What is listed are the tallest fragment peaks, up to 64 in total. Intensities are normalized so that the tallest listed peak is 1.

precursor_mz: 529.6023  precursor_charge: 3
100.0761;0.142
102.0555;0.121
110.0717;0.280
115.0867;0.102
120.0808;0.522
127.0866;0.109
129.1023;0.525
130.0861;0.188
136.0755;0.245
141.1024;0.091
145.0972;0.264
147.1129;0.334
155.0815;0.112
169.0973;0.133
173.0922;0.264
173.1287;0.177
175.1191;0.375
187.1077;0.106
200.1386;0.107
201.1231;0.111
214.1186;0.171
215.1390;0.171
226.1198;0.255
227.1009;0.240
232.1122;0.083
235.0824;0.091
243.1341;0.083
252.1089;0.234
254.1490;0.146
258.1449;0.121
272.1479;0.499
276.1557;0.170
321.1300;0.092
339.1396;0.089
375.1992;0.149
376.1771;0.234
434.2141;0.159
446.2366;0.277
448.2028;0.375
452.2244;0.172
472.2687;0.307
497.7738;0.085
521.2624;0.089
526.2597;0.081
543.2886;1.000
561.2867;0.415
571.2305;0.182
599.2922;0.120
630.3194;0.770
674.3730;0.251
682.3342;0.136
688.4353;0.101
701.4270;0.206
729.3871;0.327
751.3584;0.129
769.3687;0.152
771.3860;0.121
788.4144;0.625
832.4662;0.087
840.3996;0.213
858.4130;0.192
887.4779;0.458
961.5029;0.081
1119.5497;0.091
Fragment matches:
y1: 175.1191
y3: 375.1992
y4: 446.2366
y5: 543.2886
y5++: 272.1479
y6: 630.3194
y7: 729.3871
b2: 252.1089
b3: 339.1396
b4: 452.2244
b5: 599.2922
b8: 858.4130
y5-NH3: 526.2597
b2-NH3: 235.0824
b3-H2O: 321.1300
b4-H2O: 434.2141
b6-H2O: 682.3342
b7-H2O: 769.3687
b8-H2O: 840.3996
PA-CO internal: 141.1024
PA internal: 169.0973
SI-CO internal: 173.1287
VS internal: 187.1077
SI internal: 201.1231
SAV internal: 258.1449
immonium E: 102.0555
immonium H: 110.0717
immonium F: 120.0808
Peptide call: NHSIFTSAVSPAAER, probability 0.99
Modifications: none
Elemental formula: C68H107N21O23
Theoretical neutral mass: 1585.7849 Da
Backbone bonds with an ion: 10 of 14
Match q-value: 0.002
Neutral mass: 1585.785 Da
Order not shown by the fragments: N1-H2, T6-A8, A13-E14

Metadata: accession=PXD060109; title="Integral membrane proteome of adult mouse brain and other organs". Derived from Mus musculus. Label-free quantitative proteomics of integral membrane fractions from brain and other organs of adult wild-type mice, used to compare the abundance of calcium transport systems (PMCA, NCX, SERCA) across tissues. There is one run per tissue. Sample conditions: genotype: wild type; material: kidney; extract: integral membrane fraction (carbonate-extracted); time: adult. The protease used was trypsin.